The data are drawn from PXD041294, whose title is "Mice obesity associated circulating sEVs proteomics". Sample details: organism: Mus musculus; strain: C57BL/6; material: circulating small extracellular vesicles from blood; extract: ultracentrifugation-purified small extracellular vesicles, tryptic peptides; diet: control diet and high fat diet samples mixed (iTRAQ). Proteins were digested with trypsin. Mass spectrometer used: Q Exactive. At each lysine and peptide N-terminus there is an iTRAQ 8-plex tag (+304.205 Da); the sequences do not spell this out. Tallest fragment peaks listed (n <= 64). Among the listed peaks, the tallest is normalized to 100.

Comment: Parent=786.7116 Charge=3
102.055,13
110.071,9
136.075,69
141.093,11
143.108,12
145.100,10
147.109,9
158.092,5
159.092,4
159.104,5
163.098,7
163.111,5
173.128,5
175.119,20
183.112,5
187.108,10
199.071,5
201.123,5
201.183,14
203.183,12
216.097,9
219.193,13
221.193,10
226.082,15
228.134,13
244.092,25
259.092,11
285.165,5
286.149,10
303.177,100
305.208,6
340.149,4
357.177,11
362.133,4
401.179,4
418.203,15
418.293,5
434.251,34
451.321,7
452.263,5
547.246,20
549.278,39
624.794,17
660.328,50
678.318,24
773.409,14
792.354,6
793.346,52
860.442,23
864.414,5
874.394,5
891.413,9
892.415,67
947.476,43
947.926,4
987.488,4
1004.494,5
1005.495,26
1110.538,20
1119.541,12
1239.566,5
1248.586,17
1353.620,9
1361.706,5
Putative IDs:
  EN[Deamidated]EN[Deamidated]VINEYSSILEDQR (prob. 99%)
Modifications: deamidation on N2 and deamidation on N4; Formula: C92[13C]7H156N25[15N]O40; Monoisotopic mass: 2357.1177 Da; Precursor mass error: -2.0 ppm; Explained intensity: 78%; Precursor neutral mass: 2357.113 Da
What each peak is: y1 175.119, y2 303.177, y3 418.203, y4 547.246, y5 660.328, y6 773.409, y7 860.442, y8 947.476, y9 1110.538, y10 1239.566, y11 1353.620, b1 434.251, b2 549.278, b3 678.318, b4 793.346, b5 892.415, b6 1005.495, b7 1119.541, b8 1248.586, y1-NH3 158.092, y2-H2O 285.165, y2-NH3 286.149, y3-NH3 401.179, b5-H2O 874.394, b6-H2O 987.488, a5 864.414, int. SI-CO 173.128, int. SI-H2O 183.112, int. SI 201.123, int. NE-CO 216.097, int. NE-H2O 226.082, int. IN 228.134, int. NE 244.092, int. INE 357.177, imm(E) 102.055, imm(Y) 136.075